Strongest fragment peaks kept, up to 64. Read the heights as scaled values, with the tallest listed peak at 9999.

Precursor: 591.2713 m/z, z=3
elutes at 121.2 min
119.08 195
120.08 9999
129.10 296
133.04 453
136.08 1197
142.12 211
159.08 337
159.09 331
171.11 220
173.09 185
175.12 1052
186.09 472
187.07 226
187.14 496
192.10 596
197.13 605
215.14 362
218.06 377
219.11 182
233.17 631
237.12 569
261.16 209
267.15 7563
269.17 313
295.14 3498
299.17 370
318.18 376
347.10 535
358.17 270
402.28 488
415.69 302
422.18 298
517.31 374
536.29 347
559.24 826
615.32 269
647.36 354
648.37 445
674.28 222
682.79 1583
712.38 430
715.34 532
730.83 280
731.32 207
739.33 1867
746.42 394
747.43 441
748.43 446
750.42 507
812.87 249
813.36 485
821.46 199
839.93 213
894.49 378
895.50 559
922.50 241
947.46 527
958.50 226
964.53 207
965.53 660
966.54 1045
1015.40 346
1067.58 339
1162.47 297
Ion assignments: 175.12 y1 +R, 422.18 y3 +C(cam)S, 559.24 y4 +H, 715.34 y5 +R, 358.17 y5++, 415.69 y6++ +D, 682.79 y11++, 739.33 y12++ +I, 812.87 y13++ +F, 295.14 b2 +FF, 1015.40 y8-NH3, 1162.47 y9-NH3, 674.28 y11-NH3++, 730.83 y12-NH3++, 267.15 a2, 171.11 internal IG, 186.09 internal GQ, 233.17 internal FI-CO, 261.16 internal FI, 299.17 internal IGQ, 318.18 internal FIG, 120.08 imm. F, 133.04 imm. C(cam), 813.36 y13++ iso1
Proposed sequence: FFIGQFSDDRHC(cam)SR
Probability correct: 0.99
PTMs: carbamidomethylation on C12
Molecular formula: C77H110N24O23S
Mass error: +1.4 ppm
Share of listed intensity explained: 67%
Protein: DNA mismatch repair protein Msh6 (MSH6, P52701)
Species: Homo sapiens
Neutral mass: 1770.792 Da

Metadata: The sample was taken from Homo sapiens. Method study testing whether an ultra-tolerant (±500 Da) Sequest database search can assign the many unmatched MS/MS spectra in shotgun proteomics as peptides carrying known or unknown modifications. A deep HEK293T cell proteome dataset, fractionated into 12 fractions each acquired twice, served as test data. The protein sample was treated with trypsin for digestion. Fragmentation: HCD.